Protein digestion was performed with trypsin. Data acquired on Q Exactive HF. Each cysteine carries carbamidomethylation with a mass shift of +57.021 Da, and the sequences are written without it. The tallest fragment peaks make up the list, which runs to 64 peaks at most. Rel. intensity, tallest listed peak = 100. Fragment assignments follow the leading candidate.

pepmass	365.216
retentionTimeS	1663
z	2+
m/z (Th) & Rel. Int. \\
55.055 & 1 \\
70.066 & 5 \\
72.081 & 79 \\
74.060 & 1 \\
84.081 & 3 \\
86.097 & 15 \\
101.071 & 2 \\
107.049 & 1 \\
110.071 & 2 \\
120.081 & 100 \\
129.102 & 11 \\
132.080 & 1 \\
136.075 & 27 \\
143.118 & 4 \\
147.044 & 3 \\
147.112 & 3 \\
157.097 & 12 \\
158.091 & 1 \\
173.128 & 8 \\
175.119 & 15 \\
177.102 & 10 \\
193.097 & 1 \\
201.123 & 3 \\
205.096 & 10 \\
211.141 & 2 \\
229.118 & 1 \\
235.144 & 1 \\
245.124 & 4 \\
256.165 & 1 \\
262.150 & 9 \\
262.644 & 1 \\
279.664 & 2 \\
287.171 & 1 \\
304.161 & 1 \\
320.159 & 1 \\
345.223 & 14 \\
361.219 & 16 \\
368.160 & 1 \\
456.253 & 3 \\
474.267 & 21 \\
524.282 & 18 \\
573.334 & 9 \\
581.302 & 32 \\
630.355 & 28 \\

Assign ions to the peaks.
{"y1": 175.119, "y3": 345.223, "y4": 474.267, "y5": 573.334, "y5++": 287.171, "y6": 630.355, "b2": 157.097, "b3": 256.165, "y1-NH3": 158.091, "y4-H2O": 456.253, "a2": 129.102, "VE-CO internal": 201.123, "VE internal": 229.118, "V immonium": 72.081, "L/I immonium": 86.097}

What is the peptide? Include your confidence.
1. VGVEGIR (99%)